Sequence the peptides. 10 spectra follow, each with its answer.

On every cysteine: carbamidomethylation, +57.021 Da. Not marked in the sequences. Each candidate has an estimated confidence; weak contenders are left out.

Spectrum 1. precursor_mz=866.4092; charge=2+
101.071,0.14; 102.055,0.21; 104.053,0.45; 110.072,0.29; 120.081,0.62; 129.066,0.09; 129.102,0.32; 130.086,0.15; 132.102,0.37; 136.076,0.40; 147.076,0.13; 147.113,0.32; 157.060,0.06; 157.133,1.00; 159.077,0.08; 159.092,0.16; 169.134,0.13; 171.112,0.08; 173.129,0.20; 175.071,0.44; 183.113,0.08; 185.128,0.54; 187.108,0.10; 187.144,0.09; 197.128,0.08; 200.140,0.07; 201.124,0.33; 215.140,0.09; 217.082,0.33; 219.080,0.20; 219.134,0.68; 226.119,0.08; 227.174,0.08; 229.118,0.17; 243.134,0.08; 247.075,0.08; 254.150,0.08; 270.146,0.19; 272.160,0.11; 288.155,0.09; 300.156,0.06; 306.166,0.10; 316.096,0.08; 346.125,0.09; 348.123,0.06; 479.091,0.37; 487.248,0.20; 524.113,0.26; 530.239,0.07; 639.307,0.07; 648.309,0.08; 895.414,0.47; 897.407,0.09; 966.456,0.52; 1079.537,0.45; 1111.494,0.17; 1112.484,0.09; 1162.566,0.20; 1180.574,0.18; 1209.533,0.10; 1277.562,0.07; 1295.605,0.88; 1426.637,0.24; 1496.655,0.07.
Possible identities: {"AISEELDHALTDMSSL": 0.99}
Error: +0.3 ppm
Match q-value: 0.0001
Taxon: Danio rerio
Marked peaks:
y1	132.102
y2	219.134
y3	306.166
b2	185.128
b3	272.160
b8	895.414
b9	966.456
b10	1079.537
b11	1180.574
b12	1295.605
b12²⁺	648.309
y2-H2O	201.124
y3-H2O	288.155
b3-H2O	254.150
b11-H2O	1162.566
b12-H2O²⁺	639.307
a2	157.133
internal SS-CO	147.076
internal SS-H2O	157.060
internal SS	175.071
internal LT-CO	187.144
internal LT-H2O	197.128
internal LT	215.140
internal SE	217.082
internal MS	219.080
internal LD	229.118
internal EL	243.134
internal DM	247.075
internal SEE	346.125
internal TDM	348.123
Imm-E	102.055
Imm-M	104.053
Imm-H	110.072

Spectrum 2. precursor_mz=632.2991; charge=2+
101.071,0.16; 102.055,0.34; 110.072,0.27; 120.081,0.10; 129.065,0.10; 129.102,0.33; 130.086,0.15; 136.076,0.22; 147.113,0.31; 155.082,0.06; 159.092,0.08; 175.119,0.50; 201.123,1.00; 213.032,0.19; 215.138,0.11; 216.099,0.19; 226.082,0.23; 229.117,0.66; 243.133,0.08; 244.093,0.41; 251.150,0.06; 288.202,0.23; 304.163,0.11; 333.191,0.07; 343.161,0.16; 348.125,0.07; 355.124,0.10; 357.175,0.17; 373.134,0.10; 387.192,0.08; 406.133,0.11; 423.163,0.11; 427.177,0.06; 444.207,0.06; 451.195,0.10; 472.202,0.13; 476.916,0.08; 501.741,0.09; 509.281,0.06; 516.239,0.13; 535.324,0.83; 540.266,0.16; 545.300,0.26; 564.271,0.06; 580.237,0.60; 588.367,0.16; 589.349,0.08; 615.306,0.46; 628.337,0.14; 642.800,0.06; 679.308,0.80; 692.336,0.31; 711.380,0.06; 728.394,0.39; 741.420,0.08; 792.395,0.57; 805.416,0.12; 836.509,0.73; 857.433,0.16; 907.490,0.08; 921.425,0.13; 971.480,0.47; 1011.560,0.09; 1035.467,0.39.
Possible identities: {"VENELVEM[+15.9949]ER": 0.99}
Error: +1.9 ppm
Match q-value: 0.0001
Taxon: Danio rerio
Marked peaks:
y1	175.119
y2	304.163
y3	451.195
y4	580.237
y5	679.308
y6	792.395
y7	921.425
y8	1035.467
b2	229.117
b3	343.161
b4	472.202
y4-CH4SO	516.239
y5-CH4SO	615.306
y6-CH4SO	728.394
y7-CH4SO	857.433
y8-CH4SO	971.480
a2	201.123
a4	444.207
internal ENE-H2O	355.124
internal NEL	357.175
internal ENE	373.134
Imm-E	102.055

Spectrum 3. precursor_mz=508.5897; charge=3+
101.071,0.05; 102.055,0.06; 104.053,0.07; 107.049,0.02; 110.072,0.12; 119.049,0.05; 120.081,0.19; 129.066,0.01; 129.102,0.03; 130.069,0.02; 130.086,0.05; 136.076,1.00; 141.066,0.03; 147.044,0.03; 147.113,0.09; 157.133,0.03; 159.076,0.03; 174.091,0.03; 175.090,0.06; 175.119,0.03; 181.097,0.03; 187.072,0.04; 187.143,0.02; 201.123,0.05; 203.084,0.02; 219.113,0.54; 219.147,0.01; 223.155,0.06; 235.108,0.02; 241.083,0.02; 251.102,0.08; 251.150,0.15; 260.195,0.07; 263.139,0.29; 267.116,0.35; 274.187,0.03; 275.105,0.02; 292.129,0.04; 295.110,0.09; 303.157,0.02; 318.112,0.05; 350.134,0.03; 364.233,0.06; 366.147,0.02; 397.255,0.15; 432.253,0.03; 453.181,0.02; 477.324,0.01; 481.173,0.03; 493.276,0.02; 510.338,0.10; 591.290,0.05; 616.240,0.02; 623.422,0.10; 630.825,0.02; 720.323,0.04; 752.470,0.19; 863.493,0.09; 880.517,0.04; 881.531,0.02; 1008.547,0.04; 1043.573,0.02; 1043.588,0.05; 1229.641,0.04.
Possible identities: {"YMADYQELLHIK": 0.99}
Error: -1.1 ppm
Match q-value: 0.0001
Marked peaks:
y1	147.113
y2	260.195
y3	397.255
y4	510.338
y5	623.422
y6	752.470
y7	880.517
y8	1043.588
y10	1229.641
b2	295.110
b3	366.147
b4	481.173
y1-H2O	129.102
y1-NH3	130.086
y7-NH3	863.493
y7-NH3²⁺	432.253
a2	267.116
a4	453.181
internal AD-CO	159.076
internal MA-CO	175.090
internal AD	187.072
internal MA	203.084
internal LH-CO	223.155
internal LH	251.150
internal YQ	292.129
internal MAD	318.112
internal ADY	350.134
internal LLH	364.233
internal ELLH	493.276
Imm-Q	101.071
Imm-E	102.055
Imm-M	104.053
Imm-H	110.072
Imm-Y	136.076

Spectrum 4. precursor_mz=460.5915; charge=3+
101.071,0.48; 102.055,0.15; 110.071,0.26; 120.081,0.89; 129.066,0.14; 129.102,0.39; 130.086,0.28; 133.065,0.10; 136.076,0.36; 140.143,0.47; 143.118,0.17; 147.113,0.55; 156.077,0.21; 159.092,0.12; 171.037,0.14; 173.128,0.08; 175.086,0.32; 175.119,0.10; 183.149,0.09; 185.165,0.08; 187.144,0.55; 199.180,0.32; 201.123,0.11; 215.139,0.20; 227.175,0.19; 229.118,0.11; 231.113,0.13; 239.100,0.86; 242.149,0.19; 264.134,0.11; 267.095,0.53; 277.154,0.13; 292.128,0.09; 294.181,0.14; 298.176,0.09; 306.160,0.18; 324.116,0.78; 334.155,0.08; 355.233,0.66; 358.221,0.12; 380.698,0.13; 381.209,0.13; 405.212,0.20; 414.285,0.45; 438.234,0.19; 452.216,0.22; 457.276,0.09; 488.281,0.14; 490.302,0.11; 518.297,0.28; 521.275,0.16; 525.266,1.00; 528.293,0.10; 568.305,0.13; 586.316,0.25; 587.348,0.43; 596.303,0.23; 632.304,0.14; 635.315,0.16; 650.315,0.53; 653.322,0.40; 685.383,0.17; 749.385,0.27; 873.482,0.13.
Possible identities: {"ILQYLVEM[+15.9949]QVK": 0.99}
Error: -0.3 ppm
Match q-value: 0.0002
Taxon: Danio rerio
Marked peaks:
y1	147.113
y4	521.275
y5	650.315
y6	749.385
b2	227.175
b3	355.233
b4	518.297
y1-H2O	129.102
y1-NH3	130.086
y4-CH4SO	457.276
y5-CH4SO	586.316
y5-H2O	632.304
y6-CH4SO	685.383
a2	199.180
a4	490.302
internal LQY	405.212
Imm-Q	101.071
Imm-E	102.055
Imm-Y	136.076

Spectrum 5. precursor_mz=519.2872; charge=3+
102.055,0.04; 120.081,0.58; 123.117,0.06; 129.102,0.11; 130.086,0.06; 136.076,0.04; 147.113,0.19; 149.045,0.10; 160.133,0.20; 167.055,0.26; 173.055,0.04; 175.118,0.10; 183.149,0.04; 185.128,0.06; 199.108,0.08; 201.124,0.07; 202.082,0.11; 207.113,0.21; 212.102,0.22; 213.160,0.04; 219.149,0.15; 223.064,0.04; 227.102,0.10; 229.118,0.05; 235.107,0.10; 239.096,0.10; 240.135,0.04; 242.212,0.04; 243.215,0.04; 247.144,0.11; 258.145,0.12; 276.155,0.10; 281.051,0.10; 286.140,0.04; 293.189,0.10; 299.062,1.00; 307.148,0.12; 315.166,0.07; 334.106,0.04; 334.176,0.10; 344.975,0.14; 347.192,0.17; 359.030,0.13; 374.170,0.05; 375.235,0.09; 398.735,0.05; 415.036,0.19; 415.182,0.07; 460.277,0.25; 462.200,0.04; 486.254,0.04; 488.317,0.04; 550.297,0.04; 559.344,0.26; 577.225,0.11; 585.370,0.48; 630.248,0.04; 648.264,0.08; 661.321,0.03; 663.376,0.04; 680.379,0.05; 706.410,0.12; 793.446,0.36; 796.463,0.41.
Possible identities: {"DGLEVFVPNPLSIR": 0.99}
Error: -0.5 ppm
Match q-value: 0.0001
Taxon: Danio rerio
Marked peaks:
y1	175.118
y3	375.235
y4	488.317
y5	585.370
y5²⁺	293.189
y7	796.463
y7²⁺	398.735
b2	173.055
b3	286.140
b4	415.182
b6	661.321
a3	258.145
Imm-E	102.055
Imm-F	120.081

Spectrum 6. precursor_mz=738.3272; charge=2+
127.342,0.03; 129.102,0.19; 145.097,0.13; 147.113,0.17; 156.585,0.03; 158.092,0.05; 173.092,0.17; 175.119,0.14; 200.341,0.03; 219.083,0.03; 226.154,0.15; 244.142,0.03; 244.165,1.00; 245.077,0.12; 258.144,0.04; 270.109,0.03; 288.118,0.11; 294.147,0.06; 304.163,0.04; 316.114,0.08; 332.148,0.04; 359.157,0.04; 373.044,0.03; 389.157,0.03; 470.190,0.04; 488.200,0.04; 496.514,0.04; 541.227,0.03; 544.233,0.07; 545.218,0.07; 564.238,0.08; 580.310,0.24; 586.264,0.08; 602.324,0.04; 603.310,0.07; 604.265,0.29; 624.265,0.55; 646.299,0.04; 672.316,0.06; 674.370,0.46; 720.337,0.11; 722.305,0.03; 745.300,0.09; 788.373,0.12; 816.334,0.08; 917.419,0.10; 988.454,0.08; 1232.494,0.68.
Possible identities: {"TADEAAEGEKDDPK": 0.99}
Error: -1.7 ppm
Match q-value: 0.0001
Taxon: Danio rerio
Marked peaks:
y1	147.113
y2	244.165
y5	602.324
y7	788.373
y8	917.419
y9	988.454
b2	173.092
b3	288.118
b5	488.200
b8	745.300
b12	1232.494
y1-H2O	129.102
y2-H2O	226.154
y11-NH3²⁺	586.264
b3-H2O	270.109
b5-H2O	470.190
b6-H2O	541.227
a2	145.097
internal DE	245.077
internal EK	258.144
internal ADE	316.114
internal KDD	359.157

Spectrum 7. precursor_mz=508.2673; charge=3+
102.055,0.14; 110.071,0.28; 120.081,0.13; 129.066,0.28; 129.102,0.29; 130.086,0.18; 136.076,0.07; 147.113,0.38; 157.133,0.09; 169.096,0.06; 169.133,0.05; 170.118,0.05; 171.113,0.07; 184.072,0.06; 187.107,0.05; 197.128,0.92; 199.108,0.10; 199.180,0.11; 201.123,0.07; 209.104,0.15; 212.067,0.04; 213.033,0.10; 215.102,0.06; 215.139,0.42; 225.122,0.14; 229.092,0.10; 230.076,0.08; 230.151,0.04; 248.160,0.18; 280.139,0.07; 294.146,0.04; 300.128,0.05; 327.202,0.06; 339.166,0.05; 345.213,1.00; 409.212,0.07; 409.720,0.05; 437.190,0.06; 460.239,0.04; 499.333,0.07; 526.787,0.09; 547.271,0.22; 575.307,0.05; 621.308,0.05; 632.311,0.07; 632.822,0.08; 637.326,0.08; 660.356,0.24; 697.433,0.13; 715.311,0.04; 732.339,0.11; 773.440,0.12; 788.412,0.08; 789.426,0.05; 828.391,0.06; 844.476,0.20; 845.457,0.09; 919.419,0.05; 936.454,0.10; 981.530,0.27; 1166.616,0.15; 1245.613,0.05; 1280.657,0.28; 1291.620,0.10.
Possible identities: {"EINNAHAILSDPTK": 0.99}
Error: +0.9 ppm
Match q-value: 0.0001
Taxon: Danio rerio
Marked peaks:
y1	147.113
y2	248.160
y3	345.213
y4	460.239
y5	547.271
y6	660.356
y7	773.440
y8	844.476
y9	981.530
y10²⁺	526.787
y11	1166.616
y12	1280.657
y1-H2O	129.102
y1-NH3	130.086
y2-H2O	230.151
y3-H2O	327.202
b2-H2O	225.122
b3-H2O	339.166
b7-H2O	732.339
a1	102.055
a2	215.139
internal PT-CO	171.113
internal PT	199.108
internal LS	201.123
internal AH	209.104
internal NN	229.092
internal AHA	280.139
internal NNA	300.128
internal NNAH	437.190
Imm-H	110.071

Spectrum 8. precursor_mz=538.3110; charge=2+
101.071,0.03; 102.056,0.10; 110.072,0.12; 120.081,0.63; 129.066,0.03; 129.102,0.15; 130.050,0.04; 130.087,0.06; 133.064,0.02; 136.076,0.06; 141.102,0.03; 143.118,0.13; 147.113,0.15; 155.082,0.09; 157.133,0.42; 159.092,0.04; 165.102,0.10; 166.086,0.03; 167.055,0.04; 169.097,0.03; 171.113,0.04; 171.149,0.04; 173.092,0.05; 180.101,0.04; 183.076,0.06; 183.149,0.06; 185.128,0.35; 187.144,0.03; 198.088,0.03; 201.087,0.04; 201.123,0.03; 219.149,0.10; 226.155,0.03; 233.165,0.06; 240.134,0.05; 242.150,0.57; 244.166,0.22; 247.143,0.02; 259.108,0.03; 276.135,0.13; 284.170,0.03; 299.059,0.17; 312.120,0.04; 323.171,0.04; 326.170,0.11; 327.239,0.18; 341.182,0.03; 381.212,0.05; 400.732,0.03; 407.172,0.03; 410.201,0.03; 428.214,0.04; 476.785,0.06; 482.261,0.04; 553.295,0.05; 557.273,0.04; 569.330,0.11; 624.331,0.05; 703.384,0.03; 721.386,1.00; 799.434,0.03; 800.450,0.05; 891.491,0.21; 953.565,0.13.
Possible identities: {"ALGLPAATSFK": 0.99}
Error: +0.1 ppm
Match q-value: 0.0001
Taxon: Danio rerio
Marked peaks:
y1	147.113
y3	381.212
y4	482.261
y5	553.295
y6	624.331
y7	721.386
y9	891.491
b2	185.128
b3	242.150
y1-H2O	129.102
y1-NH3	130.087
a2	157.133
internal PA-CO	141.102
internal LG-CO	143.118
internal AT-H2O	155.082
internal PA	169.097
internal LG	171.113
internal AT	173.092
internal PAA	240.134
internal PAAT	341.182
internal PAATS	428.214
Imm-F	120.081

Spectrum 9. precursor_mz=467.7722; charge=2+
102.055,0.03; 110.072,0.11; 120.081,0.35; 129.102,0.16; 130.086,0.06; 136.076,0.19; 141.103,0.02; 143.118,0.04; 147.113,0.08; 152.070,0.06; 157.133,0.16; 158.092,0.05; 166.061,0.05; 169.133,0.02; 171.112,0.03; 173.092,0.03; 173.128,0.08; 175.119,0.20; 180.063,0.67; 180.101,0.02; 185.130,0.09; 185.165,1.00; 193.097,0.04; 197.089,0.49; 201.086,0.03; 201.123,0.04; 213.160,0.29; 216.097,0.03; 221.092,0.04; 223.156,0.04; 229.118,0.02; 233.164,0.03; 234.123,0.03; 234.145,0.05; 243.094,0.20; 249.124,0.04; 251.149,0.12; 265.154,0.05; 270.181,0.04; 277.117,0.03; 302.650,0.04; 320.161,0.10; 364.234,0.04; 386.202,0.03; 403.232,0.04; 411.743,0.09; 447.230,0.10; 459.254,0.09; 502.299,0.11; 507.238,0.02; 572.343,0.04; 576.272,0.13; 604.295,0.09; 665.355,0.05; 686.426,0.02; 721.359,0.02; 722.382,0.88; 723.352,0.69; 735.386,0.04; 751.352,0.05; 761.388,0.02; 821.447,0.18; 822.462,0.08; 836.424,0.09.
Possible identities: {"IVGYVVER": 0.99}
Error: +1.6 ppm
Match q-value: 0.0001
Taxon: Danio rerio
Marked peaks:
y1	175.119
y3	403.232
y4	502.299
y5	665.355
y6	722.382
y7	821.447
b2	213.160
b3	270.181
y1-NH3	158.092
y3-NH3	386.202
a2	185.165
precursor-NH3²⁺	459.254
internal VGY	320.161
Imm-E	102.055
Imm-Y	136.076

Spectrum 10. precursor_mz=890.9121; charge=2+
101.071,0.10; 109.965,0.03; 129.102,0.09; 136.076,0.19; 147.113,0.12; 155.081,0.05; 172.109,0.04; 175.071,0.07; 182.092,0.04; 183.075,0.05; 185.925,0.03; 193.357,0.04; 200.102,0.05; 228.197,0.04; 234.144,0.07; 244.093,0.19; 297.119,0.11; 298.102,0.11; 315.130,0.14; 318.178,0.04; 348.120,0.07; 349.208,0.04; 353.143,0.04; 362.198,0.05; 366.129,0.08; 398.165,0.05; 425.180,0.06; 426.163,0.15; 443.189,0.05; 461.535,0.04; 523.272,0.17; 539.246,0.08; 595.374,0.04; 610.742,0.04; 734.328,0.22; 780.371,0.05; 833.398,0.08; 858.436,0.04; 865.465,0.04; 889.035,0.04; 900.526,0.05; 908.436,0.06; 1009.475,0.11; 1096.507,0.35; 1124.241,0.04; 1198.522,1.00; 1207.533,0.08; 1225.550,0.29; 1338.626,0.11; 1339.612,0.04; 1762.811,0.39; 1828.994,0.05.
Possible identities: {"QADQLESTQEQSSTTK": 0.99}
Error: -1.5 ppm
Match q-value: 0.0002
Taxon: Danio rerio
Marked peaks:
y1	147.113
y3	349.208
y5	523.272
y7	780.371
y8	908.436
y9	1009.475
y10	1096.507
y11	1225.550
y12	1338.626
b2	200.102
b3	315.130
b4	443.189
y1-H2O	129.102
y11-H2O	1207.533
b2-H2O	182.092
b2-NH3	183.075
b3-H2O	297.119
b3-NH3	298.102
b4-H2O	425.180
b4-NH3	426.163
b5-NH3	539.246
a1	101.071
a2	172.109
internal SS	175.071
internal DQ	244.093

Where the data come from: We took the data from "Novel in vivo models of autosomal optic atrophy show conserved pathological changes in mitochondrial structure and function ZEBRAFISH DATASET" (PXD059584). organism=Danio rerio. The study tests how loss of Opa1, the gene behind autosomal optic atrophy, affects mitochondrial proteins in vivo, using zebrafish opa1 crispant larvae. Heads of opa1 crispant and buffer-injected control larvae at about 123 hours post fertilisation were compared by label-free proteomics. Digestion: trypsin. Acquisition was done on Q Exactive. Fragment peaks have been charge-reduced to 1+ wherever their charge could be determined.